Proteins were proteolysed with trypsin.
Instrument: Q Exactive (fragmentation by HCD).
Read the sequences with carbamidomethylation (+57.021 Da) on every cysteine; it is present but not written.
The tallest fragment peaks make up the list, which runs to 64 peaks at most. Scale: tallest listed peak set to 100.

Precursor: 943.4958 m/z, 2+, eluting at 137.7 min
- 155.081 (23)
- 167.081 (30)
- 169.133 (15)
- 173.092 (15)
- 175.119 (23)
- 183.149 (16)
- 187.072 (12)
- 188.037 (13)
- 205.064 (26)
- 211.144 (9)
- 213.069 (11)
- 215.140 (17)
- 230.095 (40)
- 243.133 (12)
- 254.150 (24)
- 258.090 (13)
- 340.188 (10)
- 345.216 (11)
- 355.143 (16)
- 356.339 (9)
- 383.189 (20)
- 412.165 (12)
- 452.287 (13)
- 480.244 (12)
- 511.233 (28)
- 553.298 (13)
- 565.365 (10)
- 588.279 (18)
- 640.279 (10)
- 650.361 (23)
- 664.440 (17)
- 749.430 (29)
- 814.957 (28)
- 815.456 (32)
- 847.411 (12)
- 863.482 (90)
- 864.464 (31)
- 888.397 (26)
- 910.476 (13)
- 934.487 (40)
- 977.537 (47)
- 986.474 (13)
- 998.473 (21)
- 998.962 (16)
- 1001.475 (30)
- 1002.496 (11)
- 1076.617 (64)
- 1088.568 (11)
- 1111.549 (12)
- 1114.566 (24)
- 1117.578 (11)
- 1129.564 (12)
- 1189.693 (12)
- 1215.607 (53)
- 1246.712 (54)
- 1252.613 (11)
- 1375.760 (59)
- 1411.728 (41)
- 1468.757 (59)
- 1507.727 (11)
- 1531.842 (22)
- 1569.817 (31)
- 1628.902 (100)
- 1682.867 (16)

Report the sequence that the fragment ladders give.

The neutral mass is 1884.977 Da for the 2+ precursor at m/z 943.4958.

Starting from water plus a proton (19.018), the y series reads from the C-terminus:
y1 175.119: +156.101 = R
y ion 650.361: +475.242 = residues not identified by this step
y ion 749.430: +99.069 = V
y ion 864.464: +115.034 = D
y ion 977.537: +113.073 = L/I
y ion 1076.617: +99.080 = V
y ion 1189.693: +113.076 = L/I
y ion 1246.712: +57.019 = G
y ion 1375.760: +129.048 = E
y ion 1531.842: +156.082 = a gap that could be R, or G + V
y ion 1628.902: +97.060 = P
Mass difference, last y ion to MH+: 257.08 = a gap that could be C(+57.02) + P, or E + Q

Beginning at a proton (1.007), read the b ions from the N-terminus:
b2 258.090: +257.083 = a gap that could be C(+57.02) + P, or E + Q
b3 355.143: +97.053 = P
b4 412.165: +57.022 = G
b5 511.233: +99.068 = V
b6 640.279: +129.046 = E

These steps get as far as [gap 257.083]PGVEGLVLDV[gap 475.242]R, leaving the gaps open. I and L are not distinguished.

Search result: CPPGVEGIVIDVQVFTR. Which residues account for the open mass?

C(+57.02)P accounts for the 257.083 gap (calc. 257.083).
QVFT accounts for the 475.242 gap (calc. 475.243).
Peptide mass: 1884.977 Da (calculated).

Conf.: 99%
Labelled peaks: y15 at 1628.902; y16^2 at 863.482; y9 at 1076.617; y12 at 1375.760; y11 at 1246.712; y8 at 977.537; a2 at 230.095; p-H2O^2 at 934.487; y15^2 isotope at 815.456; y7 at 864.464; y6 at 749.430; y15^2 at 814.957; b5 at 511.233; internal PGV at 254.150; y5 at 650.361; y1 at 175.119; internal PG at 155.081; y14 at 1531.842; b3 at 355.143; b2 at 258.090; internal PGVEGI at 553.298; y10 at 1189.693; b4 at 412.165; internal EG at 187.072; internal PPGVE at 480.244; b6 at 640.279